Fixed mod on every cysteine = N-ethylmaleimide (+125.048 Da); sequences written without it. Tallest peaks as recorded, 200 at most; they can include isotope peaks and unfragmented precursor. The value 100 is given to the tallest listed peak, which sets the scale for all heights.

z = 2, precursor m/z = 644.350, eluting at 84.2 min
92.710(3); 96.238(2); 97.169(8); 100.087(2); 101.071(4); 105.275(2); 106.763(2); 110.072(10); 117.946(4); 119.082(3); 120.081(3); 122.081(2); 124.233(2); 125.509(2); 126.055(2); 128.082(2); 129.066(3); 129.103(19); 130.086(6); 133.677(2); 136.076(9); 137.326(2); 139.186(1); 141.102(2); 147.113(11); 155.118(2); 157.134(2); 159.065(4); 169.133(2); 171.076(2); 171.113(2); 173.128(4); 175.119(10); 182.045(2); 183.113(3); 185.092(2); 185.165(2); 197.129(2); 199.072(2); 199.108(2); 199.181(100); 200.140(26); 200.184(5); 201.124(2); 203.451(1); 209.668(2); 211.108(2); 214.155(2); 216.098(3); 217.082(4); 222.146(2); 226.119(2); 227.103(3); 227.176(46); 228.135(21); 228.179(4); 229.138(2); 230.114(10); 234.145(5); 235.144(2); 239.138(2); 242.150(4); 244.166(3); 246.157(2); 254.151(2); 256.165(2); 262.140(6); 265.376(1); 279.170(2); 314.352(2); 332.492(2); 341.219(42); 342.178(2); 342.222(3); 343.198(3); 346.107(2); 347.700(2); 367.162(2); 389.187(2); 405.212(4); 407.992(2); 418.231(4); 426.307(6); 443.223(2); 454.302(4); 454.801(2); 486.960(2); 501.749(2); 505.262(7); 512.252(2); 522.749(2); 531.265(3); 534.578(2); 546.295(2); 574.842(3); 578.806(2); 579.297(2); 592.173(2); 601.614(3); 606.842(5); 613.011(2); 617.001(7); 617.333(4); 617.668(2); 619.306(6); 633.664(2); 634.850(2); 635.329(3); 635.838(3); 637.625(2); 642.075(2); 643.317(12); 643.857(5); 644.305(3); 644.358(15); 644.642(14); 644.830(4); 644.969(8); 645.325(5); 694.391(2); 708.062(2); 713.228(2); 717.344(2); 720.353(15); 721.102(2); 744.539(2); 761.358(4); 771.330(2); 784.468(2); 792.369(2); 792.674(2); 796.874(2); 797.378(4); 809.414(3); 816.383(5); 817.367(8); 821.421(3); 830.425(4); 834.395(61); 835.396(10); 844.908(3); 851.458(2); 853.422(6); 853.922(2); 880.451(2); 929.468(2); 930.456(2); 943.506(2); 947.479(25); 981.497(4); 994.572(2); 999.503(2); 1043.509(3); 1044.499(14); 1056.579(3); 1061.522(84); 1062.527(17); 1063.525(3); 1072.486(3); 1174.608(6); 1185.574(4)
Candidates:
1. IININTNSGVDK | 99%
PTMs: none
Explained intensity: 61%
Observed mass: 1286.685 Da
Residues the ladder does not order: G9-V10
Matched peaks: [(129.103, "y1-H2O+"), (130.086, "y1-NH3+"), (147.113, "y1+"), (199.181, "a2+"), (200.140, "IN-CO internal"), (200.184, "a2+ isotope"), (216.098, "NT internal"), (227.176, "b2+"), (228.135, "IN internal"), (228.179, "b2+ isotope"), (229.138, "IN internal isotope"), (262.140, "y2+"), (341.219, "b3+"), (342.178, "NIN internal"), (342.222, "b3+ isotope"), (343.198, "y3-H2O+"), (418.231, "y4+"), (426.307, "a4+"), (443.223, "NINT internal"), (454.302, "b4+"), (505.262, "y5+"), (522.749, "y10-NH3++"), (531.265, "y10++"), (578.806, "y11-H2O++"), (579.297, "y11-NH3++"), (619.306, "y6+"), (635.838, "precursor-NH3++"), (720.353, "y7+"), (816.383, "y8-H2O+"), (817.367, "y8-NH3+"), (834.395, "y8+"), (835.396, "y8+ isotope"), (929.468, "y9-H2O+"), (930.456, "y9-NH3+"), (947.479, "y9+"), (1043.509, "y10-H2O+"), (1044.499, "y10-NH3+"), (1061.522, "y10+"), (1062.527, "y10+ isotope"), (1063.525, "y10+ 2nd isotope"), (1174.608, "y11+")]
Further peaks fit a co-eluting peptide: LLLAHQQM[Oxidation]TADYEKVR (3+), giving y1+ 175.119, y5+ 694.391, y6+ 809.414, y7+ 880.451, y8+ 981.497

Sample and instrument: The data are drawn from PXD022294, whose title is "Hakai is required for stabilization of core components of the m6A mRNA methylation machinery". Species: Drosophila melanogaster. Experimental condition: strain: S2R+; material: cells; genotype: control knockdown (lacZ dsRNA). The proteins underwent trypsin digestion. Instrument: Q Exactive Plus (fragmentation by HCD).